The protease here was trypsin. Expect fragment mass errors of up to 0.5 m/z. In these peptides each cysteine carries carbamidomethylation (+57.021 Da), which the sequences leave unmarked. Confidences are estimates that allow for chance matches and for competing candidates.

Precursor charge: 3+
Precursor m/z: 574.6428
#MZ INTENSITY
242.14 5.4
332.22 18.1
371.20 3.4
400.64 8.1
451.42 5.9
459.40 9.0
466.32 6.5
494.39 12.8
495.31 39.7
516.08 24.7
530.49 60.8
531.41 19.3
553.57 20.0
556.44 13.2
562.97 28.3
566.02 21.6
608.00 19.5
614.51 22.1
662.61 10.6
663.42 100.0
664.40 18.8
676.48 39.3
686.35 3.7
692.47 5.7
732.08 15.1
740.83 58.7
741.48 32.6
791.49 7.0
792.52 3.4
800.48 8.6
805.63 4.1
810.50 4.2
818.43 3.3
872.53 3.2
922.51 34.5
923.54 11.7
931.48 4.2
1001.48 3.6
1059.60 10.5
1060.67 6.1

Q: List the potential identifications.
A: LQEHAIVMHPAPVNR[Label:13C(6)15N(4)] (confidence 99%)

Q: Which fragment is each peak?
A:
242.14: b2+
332.22: y6++
371.20: b3+
400.64: y7++
451.42: y12+++
466.32: y8++
494.39: y13+++
495.31: y4+
516.08: y9++
530.49: b9++
608.00: y11++
614.51: b11++
663.42: y6+
664.40: y6+ 13C
676.48: y12++
692.47: b6+
732.08: y13-H2O++
740.83: y13++
791.49: b7+
792.52: b7+ 13C
800.48: y7+
922.51: b8+
923.54: b8+ 13C
931.48: y8+
1059.60: b9+
1060.67: b9+ 13C

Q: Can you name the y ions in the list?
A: y4, y6, y7, y8, y9, y11, y12 and y13.

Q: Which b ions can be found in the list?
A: b2, b3, b6, b7, b8, b9 and b11.

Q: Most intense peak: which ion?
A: It is y6+ at m/z 663.42: the last 6 residues (PAPVNR), charge 1+.